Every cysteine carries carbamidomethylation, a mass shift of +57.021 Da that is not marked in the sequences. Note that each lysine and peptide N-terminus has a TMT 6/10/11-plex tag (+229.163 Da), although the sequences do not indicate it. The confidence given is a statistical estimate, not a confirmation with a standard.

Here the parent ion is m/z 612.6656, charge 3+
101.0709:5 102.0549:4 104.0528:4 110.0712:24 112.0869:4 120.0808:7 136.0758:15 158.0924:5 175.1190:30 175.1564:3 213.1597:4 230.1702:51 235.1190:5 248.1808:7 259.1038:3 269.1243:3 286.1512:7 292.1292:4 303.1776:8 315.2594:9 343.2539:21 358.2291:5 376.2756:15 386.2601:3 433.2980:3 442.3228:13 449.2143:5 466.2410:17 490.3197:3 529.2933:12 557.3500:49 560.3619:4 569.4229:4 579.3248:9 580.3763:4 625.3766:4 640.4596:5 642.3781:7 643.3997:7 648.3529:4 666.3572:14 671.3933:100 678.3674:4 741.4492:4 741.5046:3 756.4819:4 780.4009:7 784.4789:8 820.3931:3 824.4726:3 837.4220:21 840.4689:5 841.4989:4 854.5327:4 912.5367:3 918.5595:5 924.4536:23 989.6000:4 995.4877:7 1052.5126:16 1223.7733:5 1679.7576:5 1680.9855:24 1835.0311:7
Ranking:
1. IVDNLGASGNSLYQR | 99%
Mods: only the fixed ones; Formula: C76[13C]4H131N22[15N]O26; Calculated monoisotopic mass: 1834.9740 Da; Precursor error: +0.5 ppm; Cleavages seen: 14 of 14; Observed mass: 1834.975 Da; Residues the ladder does not order: none
Peak assignments: 101.0709 = Q immonium; 112.0869 = R-NH3 immonium; 136.0758 = Y immonium; 158.0924 = y_1-NH3; 175.1190 = y_1; 230.1702 = whole tag; 259.1038 = int. SGN; 286.1512 = y_2-NH3; 292.1292 = int. YQ; 303.1776 = y_2; 315.2594 = a_1; 343.2539 = b_1; 442.3228 = b_2; 449.2143 = y_3-NH3; 466.2410 = y_3; 557.3500 = b_3; 579.3248 = y_4; 643.3997 = a_4; 648.3529 = y_5-H2O; 666.3572 = y_5; 671.3933 = b_4; 756.4819 = a_5; 780.4009 = y_6; 784.4789 = b_5; 820.3931 = y_7-NH3; 824.4726 = b_6-NH3; 837.4220 = y_7; 841.4989 = b_6; 912.5367 = b_7; 924.4536 = y_8; 995.4877 = y_9; 1052.5126 = y_10

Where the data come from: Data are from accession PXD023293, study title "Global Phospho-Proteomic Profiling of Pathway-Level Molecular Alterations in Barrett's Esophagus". The sample originates from Homo sapiens. Experimental condition: material: esophageal biopsy; multiplexed: Barrett's esophagus, paired adjacent normal and non-Barrett's control biopsies. Proteins were digested with trypsin. Analysis was carried out on Q Exactive HF-X. These are deconvoluted peaks, so an ion of higher charge, the precursor included, can appear at its 1+ m/z.